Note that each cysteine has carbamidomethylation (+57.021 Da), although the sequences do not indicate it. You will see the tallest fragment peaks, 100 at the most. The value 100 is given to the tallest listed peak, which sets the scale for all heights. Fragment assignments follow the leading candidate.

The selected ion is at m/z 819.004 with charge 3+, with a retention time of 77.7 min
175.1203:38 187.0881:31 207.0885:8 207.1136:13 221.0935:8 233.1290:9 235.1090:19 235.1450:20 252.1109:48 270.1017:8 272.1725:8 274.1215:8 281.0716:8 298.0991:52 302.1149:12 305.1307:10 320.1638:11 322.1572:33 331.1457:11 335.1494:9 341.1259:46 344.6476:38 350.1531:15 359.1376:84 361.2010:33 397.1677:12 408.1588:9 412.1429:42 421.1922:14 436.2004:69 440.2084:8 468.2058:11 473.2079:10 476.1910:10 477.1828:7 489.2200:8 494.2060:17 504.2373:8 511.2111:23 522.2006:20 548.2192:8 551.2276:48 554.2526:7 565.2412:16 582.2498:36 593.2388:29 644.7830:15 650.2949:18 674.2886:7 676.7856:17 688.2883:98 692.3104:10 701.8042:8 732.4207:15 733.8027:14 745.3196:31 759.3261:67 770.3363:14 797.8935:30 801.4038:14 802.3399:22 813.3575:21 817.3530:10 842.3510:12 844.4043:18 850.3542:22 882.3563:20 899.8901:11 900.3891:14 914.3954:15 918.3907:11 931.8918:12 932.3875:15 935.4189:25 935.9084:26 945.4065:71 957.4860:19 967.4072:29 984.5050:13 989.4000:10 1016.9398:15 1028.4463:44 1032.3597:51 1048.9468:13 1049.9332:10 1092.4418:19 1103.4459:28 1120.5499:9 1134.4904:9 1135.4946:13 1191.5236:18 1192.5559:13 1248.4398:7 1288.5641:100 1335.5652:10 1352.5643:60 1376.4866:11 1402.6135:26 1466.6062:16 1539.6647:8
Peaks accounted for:
y1: 175.1203
internal YA-28: 207.1136
internal YA: 235.1090
internal HN: 252.1109
internal CH-28: 270.1017
internal DW-28: 274.1215
internal CH: 298.0991
internal DW: 302.1149
internal WY-28: 322.1572
a3: 331.1457
y2: 335.1494
b3-18: 341.1259
y5^2+: 344.6476
internal WY: 350.1531
b3: 359.1376
internal VCH: 397.1677
internal PYM[+15.9949]: 408.1588
internal CHN: 412.1429
internal WYA: 421.1922
y3: 436.2004
internal AVCH: 468.2058
y7^2+: 473.2079
a4: 494.2060
internal VCHN: 511.2111
b4: 522.2006
y4: 551.2276
a5: 565.2412
b5: 593.2388
y10-64^2+: 644.7830
y10^2+: 676.7856
y5: 688.2883
b6: 692.3104
y11-64^2+: 701.8042
y11^2+: 733.8027
y6: 759.3261
y12-64^2+: 770.3363
y12^2+: 802.3399
y13-64^2+: 850.3542
y13^2+: 882.3563
y14-64^2+: 899.8901
y14-64^2+ iso1: 900.3891
y14^2+: 931.8918
y14^2+ iso1: 932.3875
y7: 945.4065
y15^2+: 967.4072
b8: 989.4000
y16-64^2+: 1016.9398
y8-64: 1028.4463
y16^2+: 1048.9468
y8: 1092.4418
b9: 1103.4459
y10-64: 1288.5641
y10: 1352.5643
y11-64: 1402.6135
y11: 1466.6062
y12-64: 1539.6647
First choice: GDWYAVCHNPYM[+15.9949]WAHDTCR (confidence 99%)
PTMs: oxidation on M12
Calculated monoisotopic mass: 2453.9728 Da
Intensity explained: 70%
Cleavages seen: 15 of 18
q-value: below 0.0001
Order taken from the database: G1-W3, P10-Y11

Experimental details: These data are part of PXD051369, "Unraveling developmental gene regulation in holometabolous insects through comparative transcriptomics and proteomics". In terms of species, the sample is from Bombyx mori. Experimental condition: material: whole animal; time: egg, freshly laid (white); stage: egg. Proteolysis was carried out with trypsin. Mass spectrometer: Orbitrap Exploris 480. Fragmentation method: HCD.